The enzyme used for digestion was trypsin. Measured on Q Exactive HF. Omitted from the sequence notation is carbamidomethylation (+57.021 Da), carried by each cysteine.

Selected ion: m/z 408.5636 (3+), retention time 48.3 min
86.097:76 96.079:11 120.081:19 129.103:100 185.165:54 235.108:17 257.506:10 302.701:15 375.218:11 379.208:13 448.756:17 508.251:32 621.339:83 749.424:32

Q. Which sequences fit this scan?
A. LVDFKLEFGR
Assignment confidence: secure
Alternatives: none in contention

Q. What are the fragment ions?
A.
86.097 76 L/I immonium
96.079 11 ?
120.081 19 F immonium
129.103 100 ?
185.165 54 a2
235.108 17 ?
257.506 10 ?
302.701 15 ?
375.218 11 y6++
379.208 13 y3
448.756 17 y7++
508.251 32 y4
621.339 83 y5
749.424 32 y6

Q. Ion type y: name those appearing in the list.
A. y3, y4, y5, y6 and y7.

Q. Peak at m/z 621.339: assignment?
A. The peak at m/z 621.339 is y5: the last 5 residues (LEFGR), charge 1+.

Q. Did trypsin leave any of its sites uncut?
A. 1 (after K5).